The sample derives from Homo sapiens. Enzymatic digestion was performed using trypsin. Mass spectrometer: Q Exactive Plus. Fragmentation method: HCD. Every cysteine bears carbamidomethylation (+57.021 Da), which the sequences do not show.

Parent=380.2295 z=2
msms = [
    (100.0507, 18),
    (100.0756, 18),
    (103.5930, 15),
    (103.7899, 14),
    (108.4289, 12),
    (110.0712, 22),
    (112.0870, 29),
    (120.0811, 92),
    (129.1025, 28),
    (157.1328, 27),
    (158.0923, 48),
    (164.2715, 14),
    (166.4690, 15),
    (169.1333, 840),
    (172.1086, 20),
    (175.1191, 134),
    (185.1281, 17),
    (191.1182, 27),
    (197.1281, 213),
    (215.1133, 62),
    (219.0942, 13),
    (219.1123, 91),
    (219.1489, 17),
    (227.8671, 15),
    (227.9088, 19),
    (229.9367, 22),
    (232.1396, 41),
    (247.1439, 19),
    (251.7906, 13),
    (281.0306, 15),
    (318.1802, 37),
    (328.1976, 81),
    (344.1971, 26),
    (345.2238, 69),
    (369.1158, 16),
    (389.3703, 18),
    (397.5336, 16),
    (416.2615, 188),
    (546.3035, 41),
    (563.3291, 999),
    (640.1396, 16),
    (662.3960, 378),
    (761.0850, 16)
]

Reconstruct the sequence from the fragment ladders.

The precursor at m/z 380.2295, charge 2+, has a neutral mass of 758.444 Da.

Stepping through the y ions from the C-terminus, beginning from water plus a proton (19.018):
y1 175.1191: +156.1013 = R
y2 232.1396: +57.0205 = G
y3 345.2238: +113.0842 = L/I
y4 416.2615: +71.0377 = A
y5 563.3291: +147.0676 = F
y6 662.3960: +99.0669 = V
From the final y ion to the whole peptide (MH+): 97.06 = P

b fragments, read from the N-terminus, starting with one proton (1.007):
b2 197.1281: +196.1208 = a mass that would fit P + V
b3 344.1971: +147.0690 = F

Match: PVFALGR, calculated mass 758.444 Da. The mass differences alone cannot distinguish L from I.

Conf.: 99%
Peak assignments:
563.3291  y5
169.1333  a2
662.3960  y6
197.1281  b2
416.2615  y4
175.1191  y1
120.0811  immonium F
219.1123  int. FA
328.1976  y3-NH3
345.2238  y3
215.1133  y2-NH3
158.0923  y1-NH3
232.1396  y2
546.3035  y5-NH3
318.1802  int. VFA
112.0870  immonium R-NH3
157.1328  int. AL-CO
191.1182  int. FA-CO
344.1971  b3
247.1439  int. VF
185.1281  int. AL
219.1489  int. VF-CO